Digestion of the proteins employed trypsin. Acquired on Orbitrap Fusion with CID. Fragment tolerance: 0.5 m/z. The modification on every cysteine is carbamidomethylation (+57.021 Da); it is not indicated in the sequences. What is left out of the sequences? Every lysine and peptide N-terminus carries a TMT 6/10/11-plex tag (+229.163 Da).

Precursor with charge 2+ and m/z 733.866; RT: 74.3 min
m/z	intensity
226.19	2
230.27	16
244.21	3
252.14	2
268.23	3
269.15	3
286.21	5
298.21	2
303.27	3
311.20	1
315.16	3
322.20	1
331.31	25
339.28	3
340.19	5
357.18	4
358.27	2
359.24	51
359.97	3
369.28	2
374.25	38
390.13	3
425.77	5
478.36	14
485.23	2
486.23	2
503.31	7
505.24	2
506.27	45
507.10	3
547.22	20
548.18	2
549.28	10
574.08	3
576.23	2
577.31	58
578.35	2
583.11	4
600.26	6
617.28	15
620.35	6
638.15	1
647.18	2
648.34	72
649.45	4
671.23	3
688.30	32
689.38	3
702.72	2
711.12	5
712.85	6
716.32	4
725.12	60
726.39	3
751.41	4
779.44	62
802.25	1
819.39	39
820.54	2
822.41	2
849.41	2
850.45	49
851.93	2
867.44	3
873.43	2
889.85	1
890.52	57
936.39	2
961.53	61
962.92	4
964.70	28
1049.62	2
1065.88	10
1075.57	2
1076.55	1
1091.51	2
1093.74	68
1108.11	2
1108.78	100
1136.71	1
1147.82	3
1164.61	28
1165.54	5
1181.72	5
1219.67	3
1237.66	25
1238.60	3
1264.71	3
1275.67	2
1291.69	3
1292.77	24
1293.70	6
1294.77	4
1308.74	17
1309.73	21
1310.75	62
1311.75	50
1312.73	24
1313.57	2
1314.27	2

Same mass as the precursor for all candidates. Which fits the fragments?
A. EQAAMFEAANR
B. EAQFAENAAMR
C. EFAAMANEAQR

Candidate C. Ion types: b and y; matched: 4 for A, 3 for B and 19 for C.

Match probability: 99%
Assigned peaks: 303.27 y2, 374.25 y3, 503.31 y4, 617.28 y5, 688.30 y6, 819.39 y7, 890.52 y8, 961.53 y9, 1108.78 y10, 359.24 b1, 506.27 b2, 577.31 b3, 648.34 b4, 779.44 b5, 850.45 b6, 964.70 b7, 1093.74 b8, 1164.61 b9, 1292.77 b10, 286.21 y2-NH3, 357.18 y3-NH3, 600.26 y5-NH3, 873.43 y8-NH3, 1091.51 y10-NH3, 331.31 a1, 478.36 a2, 549.28 a3, 620.35 a4, 751.41 a5, 1264.71 a10, 725.12 prec-H2O(2+), 507.10 b2 M+1, 578.35 b3 M+1, 649.45 b4 M+1, 689.38 y6 M+1, 820.54 y7 M+1, 1165.54 b9 M+1, 1293.70 b10 M+1